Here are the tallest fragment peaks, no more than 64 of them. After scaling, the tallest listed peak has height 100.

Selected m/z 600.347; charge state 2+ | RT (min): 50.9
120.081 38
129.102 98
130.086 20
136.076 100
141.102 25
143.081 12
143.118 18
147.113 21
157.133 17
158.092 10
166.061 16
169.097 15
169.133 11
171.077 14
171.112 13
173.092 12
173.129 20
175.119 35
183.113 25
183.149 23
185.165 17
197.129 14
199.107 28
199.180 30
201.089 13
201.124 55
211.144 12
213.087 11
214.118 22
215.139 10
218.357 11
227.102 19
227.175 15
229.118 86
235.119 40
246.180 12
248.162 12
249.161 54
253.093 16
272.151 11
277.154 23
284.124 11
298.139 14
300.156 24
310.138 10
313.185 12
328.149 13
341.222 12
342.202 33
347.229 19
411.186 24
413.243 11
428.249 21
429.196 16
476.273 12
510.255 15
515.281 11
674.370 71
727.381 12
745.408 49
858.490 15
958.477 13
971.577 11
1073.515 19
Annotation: y1 +K at 147.113 | y2 +V at 246.180 | y3 +T at 347.229 | y4 +E at 476.273 | y6 +PT at 674.370 | y7 +A at 745.408 | y8 +L at 858.490 | y9 +L at 971.577 | b2 +ID at 229.118 | b3 +L at 342.202 | y1-H2O at 129.102 | y1-NH3 at 130.086 | a2 at 201.124 | int(PTE-H2O) at 310.138 | int(PTE) at 328.149 | int(PTET) at 429.196
Hits: {"IDLLAPTETVK": 0.99}
PTMs: none
Calculated monoisotopic mass: 1198.6809 Da
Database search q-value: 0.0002
Precursor neutral mass: 1198.679 Da
Peptide ends: one end was not made by the enzyme
Order not shown by the fragments: I1-D2, P6-T7

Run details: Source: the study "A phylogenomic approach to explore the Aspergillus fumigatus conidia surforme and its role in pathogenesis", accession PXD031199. The digestion used trypsin. For these measurements the instrument was Q Exactive HF.